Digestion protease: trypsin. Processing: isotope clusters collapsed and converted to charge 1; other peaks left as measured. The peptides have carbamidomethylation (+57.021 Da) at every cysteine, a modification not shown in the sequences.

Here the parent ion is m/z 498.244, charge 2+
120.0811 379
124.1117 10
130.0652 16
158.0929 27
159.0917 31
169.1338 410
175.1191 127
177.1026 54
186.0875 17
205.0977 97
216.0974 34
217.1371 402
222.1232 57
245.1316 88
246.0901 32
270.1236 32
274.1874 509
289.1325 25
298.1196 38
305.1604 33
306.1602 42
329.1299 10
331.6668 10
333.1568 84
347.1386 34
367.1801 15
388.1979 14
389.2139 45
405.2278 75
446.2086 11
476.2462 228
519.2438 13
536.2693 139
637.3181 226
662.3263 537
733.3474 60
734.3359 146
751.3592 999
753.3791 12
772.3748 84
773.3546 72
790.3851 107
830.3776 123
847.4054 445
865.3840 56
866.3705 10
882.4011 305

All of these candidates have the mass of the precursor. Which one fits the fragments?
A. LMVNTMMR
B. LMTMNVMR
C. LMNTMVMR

C, i.e. LMNTMVMR. The number of matched b and y ions is 5 for A, 6 for B and 8 for C.

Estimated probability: 99%
Fragment matches:
175.1191 → y1
306.1602 → y2
405.2278 → y3
536.2693 → y4
637.3181 → y5
751.3592 → y6
882.4011 → y7
245.1316 → b2
158.0929 → y1-NH3
289.1325 → y2-NH3
388.1979 → y3-NH3
519.2438 → y4-NH3
733.3474 → y6-H2O
734.3359 → y6-NH3
367.1801 → y6-H2O²⁺
217.1371 → a2
216.0974 → int(NT)
246.0901 → int(MN)
329.1299 → int(MNT-H2O)
347.1386 → int(MNT)
446.2086 → int(NTMV)